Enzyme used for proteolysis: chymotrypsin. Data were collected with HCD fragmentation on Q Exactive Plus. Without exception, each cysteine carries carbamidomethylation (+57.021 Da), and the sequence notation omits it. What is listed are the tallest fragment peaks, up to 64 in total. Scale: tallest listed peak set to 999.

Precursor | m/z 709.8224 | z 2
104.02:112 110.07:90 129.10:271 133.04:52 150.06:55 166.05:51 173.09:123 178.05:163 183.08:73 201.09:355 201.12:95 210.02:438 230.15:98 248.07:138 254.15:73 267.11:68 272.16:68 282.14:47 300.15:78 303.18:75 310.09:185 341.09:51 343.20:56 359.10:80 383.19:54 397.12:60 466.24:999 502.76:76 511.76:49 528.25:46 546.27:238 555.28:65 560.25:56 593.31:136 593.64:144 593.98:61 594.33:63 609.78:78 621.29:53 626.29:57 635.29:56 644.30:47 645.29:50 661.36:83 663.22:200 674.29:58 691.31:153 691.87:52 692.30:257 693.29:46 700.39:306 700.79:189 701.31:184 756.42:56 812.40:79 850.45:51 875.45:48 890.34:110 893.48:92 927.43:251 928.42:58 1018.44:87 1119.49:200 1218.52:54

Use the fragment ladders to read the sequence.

For the precursor at m/z 709.8224 in charge state 2+, the neutral mass is 1417.630 Da.

y ladder, starting at 19.018 for water plus a proton, read from the C-terminus:
y1 150.06: +131.04 = M
y2 310.09: +160.03 = C(+57.02)
y3 397.12: +87.03 = S
y5 663.22: +266.10 = perhaps E + H (order unknown)
y7 890.34: +227.12 = perhaps A + R, or L/I + N, or Q + V (order unknown)
y8 1018.44: +128.10 = K
y9 1119.49: +101.05 = T
MH+ - last y ion: 299.15 = perhaps L/I + W (order unknown)

b series from the N-terminal end, starting value H+ (1.007):
b2 201.09: +200.08 = perhaps A + E (order unknown)
b3 300.15: +99.06 = V
b? 756.42: +456.27 = a stretch of undetermined residues
b? 893.48: +137.06 = H

Given the precursor mass, the b ion at 893.48 and the y ion at 397.12 break bonds that are 129.04 apart: E

Reading, N- to C-terminus: {200.08}VTK{227.12}HESCM (unresolved stretches are given as masses).

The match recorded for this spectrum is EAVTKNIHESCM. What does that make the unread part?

The gap of 200.08 is EA, calculated 200.080.
The gap of 227.12 is NI, calculated 227.127.
Whole peptide: calculated 1417.633 Da, measured 1417.630.

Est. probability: 0.99
Ions assigned: 150.06 y1, 310.09 y2, 397.12 y3, 663.22 y5, 890.34 y7, 1018.44 y8, 1119.49 y9, 560.25 y9++, 609.78 y10++, 645.29 y11++, 201.09 b2, 300.15 b3, 756.42 b7, 893.48 b8, 511.76 b9++, 555.28 b10++, 635.29 b11++, 183.08 b2-H2O, 282.14 b3-H2O, 383.19 b4-H2O, 502.76 b9-H2O++, 626.29 b11-H2O++, 173.09 a2, 272.16 a3, 701.31 parent-NH3++, 110.07 imm H, 133.04 imm C(cam)